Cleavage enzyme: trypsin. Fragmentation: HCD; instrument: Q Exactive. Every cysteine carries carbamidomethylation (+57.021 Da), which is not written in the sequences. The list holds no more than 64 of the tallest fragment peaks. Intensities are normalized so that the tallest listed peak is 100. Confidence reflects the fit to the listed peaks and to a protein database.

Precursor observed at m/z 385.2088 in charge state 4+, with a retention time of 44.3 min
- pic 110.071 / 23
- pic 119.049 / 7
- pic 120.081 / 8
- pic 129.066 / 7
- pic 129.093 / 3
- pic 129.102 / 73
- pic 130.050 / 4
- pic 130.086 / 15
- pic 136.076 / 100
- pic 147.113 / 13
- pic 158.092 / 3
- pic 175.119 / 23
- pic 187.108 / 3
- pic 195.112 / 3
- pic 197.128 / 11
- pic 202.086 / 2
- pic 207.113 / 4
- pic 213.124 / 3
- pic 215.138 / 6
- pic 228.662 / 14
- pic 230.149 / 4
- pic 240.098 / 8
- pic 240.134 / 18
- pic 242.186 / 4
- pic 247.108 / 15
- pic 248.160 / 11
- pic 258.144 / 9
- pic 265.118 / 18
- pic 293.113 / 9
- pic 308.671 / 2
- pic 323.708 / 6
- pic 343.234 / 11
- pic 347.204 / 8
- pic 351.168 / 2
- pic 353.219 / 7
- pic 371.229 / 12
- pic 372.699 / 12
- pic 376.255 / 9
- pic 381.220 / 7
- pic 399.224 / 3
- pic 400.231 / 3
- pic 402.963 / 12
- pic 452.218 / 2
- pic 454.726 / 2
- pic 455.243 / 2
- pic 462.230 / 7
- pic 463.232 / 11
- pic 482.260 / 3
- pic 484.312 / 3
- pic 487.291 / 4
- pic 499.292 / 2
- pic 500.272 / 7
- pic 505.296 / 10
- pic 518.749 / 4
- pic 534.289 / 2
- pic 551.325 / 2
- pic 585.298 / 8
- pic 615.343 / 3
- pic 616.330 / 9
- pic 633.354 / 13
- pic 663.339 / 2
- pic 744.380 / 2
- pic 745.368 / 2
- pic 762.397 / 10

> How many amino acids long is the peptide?
12 residues in total.

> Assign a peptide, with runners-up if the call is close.
LKEIEYEQEKTK - 0.99

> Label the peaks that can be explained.
129.10 = y1-H2O; 130.09 = y1-NH3; 136.08 = immonium Y; 147.11 = y1; 230.15 = y2-H2O; 240.13 = KE-H2O internal; 242.19 = b2; 248.16 = y2; 258.14 = KE internal; 265.12 = EY-CO internal; 293.11 = EY internal; 308.67 = y5-NH3²⁺; 343.23 = a3; 353.22 = b3-H2O; 371.23 = b3; 372.70 = y6-H2O²⁺; 376.26 = y3; 454.73 = y7-NH3²⁺; 463.23 = y7²⁺; 484.31 = b4; 487.29 = y4-H2O; 500.27 = KEIE internal; 505.30 = y4; 518.75 = y8-H2O²⁺; 615.34 = y5-H2O; 616.33 = y5-NH3; 633.35 = y5; 744.38 = y6-H2O; 745.37 = y6-NH3; 762.40 = y6

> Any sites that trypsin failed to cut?
2 (after K2 and K10).